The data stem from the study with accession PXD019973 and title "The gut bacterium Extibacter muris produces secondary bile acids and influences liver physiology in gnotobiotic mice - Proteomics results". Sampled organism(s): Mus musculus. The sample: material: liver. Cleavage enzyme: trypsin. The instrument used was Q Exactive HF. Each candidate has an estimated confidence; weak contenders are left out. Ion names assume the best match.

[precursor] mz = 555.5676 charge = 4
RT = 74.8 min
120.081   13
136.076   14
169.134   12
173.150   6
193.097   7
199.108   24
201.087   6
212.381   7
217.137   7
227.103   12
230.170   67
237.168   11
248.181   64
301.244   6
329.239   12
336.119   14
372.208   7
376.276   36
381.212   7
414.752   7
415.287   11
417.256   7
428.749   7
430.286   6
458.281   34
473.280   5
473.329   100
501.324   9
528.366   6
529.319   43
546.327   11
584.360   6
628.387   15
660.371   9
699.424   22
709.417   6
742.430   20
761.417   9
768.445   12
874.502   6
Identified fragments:
376.276 y1
473.329 y2
237.168 y2++
699.424 y4
415.287 b2
546.327 b3
660.371 b4
761.417 b5
381.212 b5++
874.502 b6
584.360 y3-H2O
372.208 b5-H2O++
428.749 b6-H2O++
336.119 int. GYD
136.076 imm Y
230.170 cleaved tag
Ranking:
* K[+229.1629]GMNTLVGYDLVPEPK[+229.1629], 70%
* [+229.1629]-KGMNTLVGYDLVPEPK[+229.1629], 25%
Protein match: Cytochrome c oxidase subunit 5A, mitochondrial (Cox5a, P12787) | Position in protein: 68-83